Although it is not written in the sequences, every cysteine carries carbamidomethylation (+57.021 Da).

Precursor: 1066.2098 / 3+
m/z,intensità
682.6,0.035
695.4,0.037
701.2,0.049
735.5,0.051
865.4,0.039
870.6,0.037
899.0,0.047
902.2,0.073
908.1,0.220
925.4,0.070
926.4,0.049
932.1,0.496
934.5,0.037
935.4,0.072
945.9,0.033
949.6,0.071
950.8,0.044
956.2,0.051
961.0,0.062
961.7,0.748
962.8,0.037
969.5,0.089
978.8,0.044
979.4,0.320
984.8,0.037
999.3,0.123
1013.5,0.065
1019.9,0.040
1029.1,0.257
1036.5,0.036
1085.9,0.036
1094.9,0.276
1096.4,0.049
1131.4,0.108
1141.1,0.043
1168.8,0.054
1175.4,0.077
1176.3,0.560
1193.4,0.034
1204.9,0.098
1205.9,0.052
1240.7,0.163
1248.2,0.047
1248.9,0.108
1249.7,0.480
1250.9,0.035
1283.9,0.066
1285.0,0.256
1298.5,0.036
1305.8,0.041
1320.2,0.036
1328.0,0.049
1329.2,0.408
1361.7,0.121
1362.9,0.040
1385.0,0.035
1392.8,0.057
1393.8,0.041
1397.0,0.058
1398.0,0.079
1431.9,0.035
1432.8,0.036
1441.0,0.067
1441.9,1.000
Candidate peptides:
1. DSLPESAFYMVGSIDDAVKKAEKIAQELAA (confidence 90%)
Error: +2.1 ppm
Backbone bonds with an ion: 6 of 29
From protein: ATP synthase subunit beta, mitochondrial (atp2, P22068)
Observed mass: 3195.608 Da
Fragment assignments:
mz,ion
961.7,y27 3+
979.4,y19 2+
999.3,y28 3+
1240.7,b11
1248.9,y23 2+
1285.0,y24 2+
1392.8,y26 2+

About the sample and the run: The sample material stems from Schizosaccharomyces pombe OY26. Conditions of this sample: strain: oy26; material: whole cell lysate; extract: in-gel digest with AspN. Protease: Asp-N. How were the spectra acquired? On LTQ Orbitrap Elite, using CID. Fragment tolerance: 0.5 m/z.